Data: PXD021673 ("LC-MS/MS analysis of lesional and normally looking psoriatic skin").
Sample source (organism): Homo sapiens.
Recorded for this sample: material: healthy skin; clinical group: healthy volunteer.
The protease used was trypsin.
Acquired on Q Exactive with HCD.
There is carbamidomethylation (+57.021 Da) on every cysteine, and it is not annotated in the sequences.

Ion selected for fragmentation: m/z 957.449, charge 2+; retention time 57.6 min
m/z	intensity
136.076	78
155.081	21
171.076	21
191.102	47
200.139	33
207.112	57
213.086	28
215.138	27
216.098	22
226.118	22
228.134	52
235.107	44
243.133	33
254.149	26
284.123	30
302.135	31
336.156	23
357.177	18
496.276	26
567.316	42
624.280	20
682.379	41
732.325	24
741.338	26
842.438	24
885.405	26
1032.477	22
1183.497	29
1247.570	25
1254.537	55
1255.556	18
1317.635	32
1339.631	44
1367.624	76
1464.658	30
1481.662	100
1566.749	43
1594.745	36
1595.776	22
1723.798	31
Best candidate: AYTNFDAERDALNIETA
Assignment confidence: very high, 99%
Not ruled out: none
Formula: C82H124N22O31; Matched intensity: 71%; Bond coverage: 9 of 16; Precursor neutral mass: 1912.883 Da; Peptide ends: one end was not made by the enzyme
Annotated peaks: imm. Y at 136.076; y2 at 191.102; int LN-CO at 200.139; a2 at 207.112; int IE-CO at 215.138; int TN at 216.098; int LN at 228.134; b2 at 235.107; int IE at 243.133; y3-H2O at 302.135; b3 at 336.156; int NIE at 357.177; b13-H2O²⁺ at 732.325; b13²⁺ at 741.338; b10 at 1183.497; b11 at 1254.537; y12 at 1317.635; a12 at 1339.631; b12 at 1367.624; b13-NH3 at 1464.658; b13 at 1481.662; a14 at 1566.749; b14 at 1594.745; b15 at 1723.798